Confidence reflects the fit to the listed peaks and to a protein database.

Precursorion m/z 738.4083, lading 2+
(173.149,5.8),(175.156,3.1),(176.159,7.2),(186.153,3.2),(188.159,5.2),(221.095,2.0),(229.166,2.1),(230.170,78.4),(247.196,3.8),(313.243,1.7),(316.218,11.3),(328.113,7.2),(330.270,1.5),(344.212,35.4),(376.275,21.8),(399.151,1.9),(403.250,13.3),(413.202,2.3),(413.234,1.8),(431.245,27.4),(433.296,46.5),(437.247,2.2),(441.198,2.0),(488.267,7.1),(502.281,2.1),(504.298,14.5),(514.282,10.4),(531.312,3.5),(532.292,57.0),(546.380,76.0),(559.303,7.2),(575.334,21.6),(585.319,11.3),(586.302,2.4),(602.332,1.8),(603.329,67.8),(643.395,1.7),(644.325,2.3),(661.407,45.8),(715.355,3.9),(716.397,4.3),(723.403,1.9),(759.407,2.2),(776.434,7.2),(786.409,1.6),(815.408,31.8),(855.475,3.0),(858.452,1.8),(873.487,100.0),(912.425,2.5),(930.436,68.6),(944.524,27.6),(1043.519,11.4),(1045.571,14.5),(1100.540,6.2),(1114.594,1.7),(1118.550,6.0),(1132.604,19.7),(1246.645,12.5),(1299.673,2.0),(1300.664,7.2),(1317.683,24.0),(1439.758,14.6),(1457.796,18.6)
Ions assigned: [(376.275, "y1"), (433.296, "y2"), (546.380, "y3"), (661.407, "y4"), (776.434, "y5"), (873.487, "y6"), (437.247, "y6++"), (944.524, "y7"), (1045.571, "y8"), (1132.604, "y9"), (344.212, "b1"), (431.245, "b2"), (532.292, "b3"), (603.329, "b4"), (815.408, "b6"), (930.436, "b7"), (1043.519, "b8"), (1100.540, "b9"), (643.395, "y4-H2O"), (759.407, "y5-NH3"), (855.475, "y6-H2O"), (1114.594, "y9-H2O"), (413.234, "b2-H2O"), (514.282, "b3-H2O"), (585.319, "b4-H2O"), (586.302, "b4-NH3"), (912.425, "b7-H2O"), (316.218, "a1"), (403.250, "a2"), (504.298, "a3"), (575.334, "a4"), (328.113, "internal PDD"), (399.151, "internal APDD"), (441.198, "internal PDDI"), (230.170, "cleaved tag")]
Best match: [+229.1629]-NSTAPDDIGK[+229.1629], confident, 99%
Molecular formula: C57[13C]8H108N14[15N]2O22
Backbone bonds with an ion: 9 of 9
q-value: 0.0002
Residues whose order the peaks leave open: none

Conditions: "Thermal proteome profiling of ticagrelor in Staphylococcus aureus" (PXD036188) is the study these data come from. Sample: Staphylococcus aureus. Proteolysis: trypsin. Instrument: Q Exactive.